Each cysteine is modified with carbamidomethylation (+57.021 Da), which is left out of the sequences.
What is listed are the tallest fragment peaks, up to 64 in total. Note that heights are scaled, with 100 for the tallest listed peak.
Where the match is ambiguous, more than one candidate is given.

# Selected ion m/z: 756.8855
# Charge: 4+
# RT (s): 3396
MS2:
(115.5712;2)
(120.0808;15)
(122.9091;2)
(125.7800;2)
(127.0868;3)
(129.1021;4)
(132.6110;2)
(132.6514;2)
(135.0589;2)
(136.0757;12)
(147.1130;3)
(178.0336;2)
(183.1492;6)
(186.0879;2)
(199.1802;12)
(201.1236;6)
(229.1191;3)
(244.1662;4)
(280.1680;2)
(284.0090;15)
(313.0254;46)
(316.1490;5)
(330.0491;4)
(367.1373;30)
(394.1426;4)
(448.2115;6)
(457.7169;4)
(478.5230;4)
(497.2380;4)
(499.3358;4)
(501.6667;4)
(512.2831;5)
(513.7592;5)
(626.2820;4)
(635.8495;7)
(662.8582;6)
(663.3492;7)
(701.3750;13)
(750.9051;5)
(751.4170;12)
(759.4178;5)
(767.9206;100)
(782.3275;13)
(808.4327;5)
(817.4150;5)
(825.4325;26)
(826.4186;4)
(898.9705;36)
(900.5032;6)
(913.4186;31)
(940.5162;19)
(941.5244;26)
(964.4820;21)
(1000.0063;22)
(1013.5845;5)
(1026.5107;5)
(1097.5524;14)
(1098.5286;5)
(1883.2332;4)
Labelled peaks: 120.0808: immonium F, 129.1021: y1-H2O, 147.1130: y1, 201.1236: internal-SL, 244.1662: y2, 394.1426: internal-MFD, 497.2380: b5, 499.3358: y4, 512.2831: y15+++, 626.2820: internal-PPSQSE, 662.8582: y13++, 759.4178: y15-NH3++, 767.9206: y15++, 782.3275: b8-H2O, 825.4325: y16++, 898.9705: y17++, 913.4186: b9, 964.4820: y18++, 1000.0063: y19++, 1013.5845: y10, 1026.5107: b10, 1097.5524: b11
Best match: SPPSQSESLLAMFDPLSSHEGASAVVRPK (confidence 90%)
Modifications: none | Theoretical neutral mass: 3023.5022 Da | Precursor error: +3.5 ppm | Bond coverage: 12 of 28 | From protein: GTPase-activating protein and VPS9 domain-containing protein 1 (GAPVD1, Q14C86) | Neutral mass: 3023.513 Da

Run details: The sample derives from Homo sapiens. Tandem mass spectra were obtained by HCD.